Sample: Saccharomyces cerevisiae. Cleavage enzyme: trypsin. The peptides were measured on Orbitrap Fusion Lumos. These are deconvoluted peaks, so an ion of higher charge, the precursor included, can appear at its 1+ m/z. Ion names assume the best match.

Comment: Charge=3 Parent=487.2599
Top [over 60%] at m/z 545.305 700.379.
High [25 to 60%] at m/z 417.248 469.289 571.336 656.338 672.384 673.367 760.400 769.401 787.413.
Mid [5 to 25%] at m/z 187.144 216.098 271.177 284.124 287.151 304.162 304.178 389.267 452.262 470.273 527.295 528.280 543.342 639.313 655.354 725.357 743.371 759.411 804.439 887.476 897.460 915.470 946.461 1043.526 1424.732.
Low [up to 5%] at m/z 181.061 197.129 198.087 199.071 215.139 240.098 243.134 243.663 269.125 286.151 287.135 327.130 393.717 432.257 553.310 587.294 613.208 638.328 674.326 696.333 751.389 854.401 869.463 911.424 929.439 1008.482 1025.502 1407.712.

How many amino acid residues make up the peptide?
12 residues long.

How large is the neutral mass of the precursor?
Neutral mass: 1458.758 Da; formula: (m/z − 1.00728) × 3.

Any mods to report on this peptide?
No reportable modification.

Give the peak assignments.
304.162 y2
417.248 y3
545.305 y4
673.367 y5
760.400 y6
946.461 y8
304.178 b2
571.336 b5
700.379 b6
787.413 b7
915.470 b8
1043.526 b9
286.151 y2-H2O
287.135 y2-NH3
527.295 y4-H2O
528.280 y4-NH3
655.354 y5-H2O
656.338 y5-NH3
743.371 y6-NH3
929.439 y8-NH3
287.151 b2-NH3
769.401 b7-H2O
897.460 b8-H2O
389.267 a3
543.342 a5
672.384 a6
887.476 a8
198.087 SQ-H2O internal
215.139 IE-CO internal
216.098 SQ internal
243.134 IE internal
284.124 PGE internal

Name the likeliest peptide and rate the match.
FRLPGESQQIER, probability 0.99

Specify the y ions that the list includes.
y2, y3, y4, y5, y6 and y8.